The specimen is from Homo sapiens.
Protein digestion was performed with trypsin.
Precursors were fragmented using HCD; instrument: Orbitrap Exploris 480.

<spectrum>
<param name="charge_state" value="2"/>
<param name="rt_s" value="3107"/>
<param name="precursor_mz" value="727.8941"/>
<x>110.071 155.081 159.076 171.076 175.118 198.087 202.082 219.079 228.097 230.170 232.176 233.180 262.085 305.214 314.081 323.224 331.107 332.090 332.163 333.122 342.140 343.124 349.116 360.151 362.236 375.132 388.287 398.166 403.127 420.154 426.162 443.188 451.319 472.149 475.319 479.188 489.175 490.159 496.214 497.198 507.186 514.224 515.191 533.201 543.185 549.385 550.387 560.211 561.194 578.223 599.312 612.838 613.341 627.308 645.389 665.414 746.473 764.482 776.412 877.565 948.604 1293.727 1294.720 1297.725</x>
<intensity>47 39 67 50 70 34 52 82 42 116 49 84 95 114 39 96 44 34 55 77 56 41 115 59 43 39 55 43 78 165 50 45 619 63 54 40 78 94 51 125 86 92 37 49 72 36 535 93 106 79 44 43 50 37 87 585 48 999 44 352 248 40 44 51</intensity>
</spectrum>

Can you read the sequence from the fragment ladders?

Precursor: m/z 727.8941; charge: 2+; neutral mass: 1453.774 Da.

Starting from water plus a proton (19.018), the y series reads from the C-terminus:
y1 451.319: +432.301 = K(+304.21)
y2 550.387: +99.068 = V
y3 665.414: +115.027 = D
y4 764.482: +99.068 = V
y5 877.565: +113.083 = L/I
y6 948.604: +71.039 = A
Gap from the last y ion to MH+: 506.18 = a gap (residues unknown)

Start at 1.007 (a proton) and follow the b series from the N-terminus:
b2 159.076: +158.069 = possibly A + S, or G + T (order not shown)
b4 360.151: +201.075 = possibly N + S (order not shown)
b5 507.186: +147.035 = M(+15.99)
b6 578.223: +71.037 = A

Together the steps give {158.069}{201.075}M(+15.99)ALVDVK(+304.21), with each open stretch written as its mass. L is written for L/I.

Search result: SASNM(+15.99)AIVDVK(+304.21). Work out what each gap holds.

- SA: calculated 158.069, observed 158.069
- SN: calculated 201.075, observed 201.075
Calculated mass 1453.777 Da; observed 1453.774 Da.

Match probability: 99%
Peak assignments: {"159.076": "b(2)", "202.082": "internal SN", "219.079": "internal M(+15.99)A", "228.097": "b(3)-H2O", "262.085": "internal NM(+15.99)", "305.214": "whole tag", "331.107": "internal SNM(+15.99)-H2O", "332.163": "internal M(+15.99)AI", "333.122": "internal NM(+15.99)A", "342.140": "b(4)-H2O", "343.124": "b(4)-NH3", "349.116": "internal SNM(+15.99)", "360.151": "b(4)", "420.154": "internal ASNM(+15.99)", "443.188": "b(5)-CH4SO", "451.319": "y(1)", "479.188": "a(5)", "489.175": "b(5)-H2O", "490.159": "b(5)-NH3", "507.186": "b(5)", "514.224": "b(6)-CH4SO", "550.387": "y(2)", "560.211": "b(6)-H2O", "561.194": "b(6)-NH3", "578.223": "b(6)", "627.308": "b(7)-CH4SO", "665.414": "y(3)", "746.473": "y(4)-H2O", "764.482": "y(4)", "877.565": "y(5)", "948.604": "y(6)"}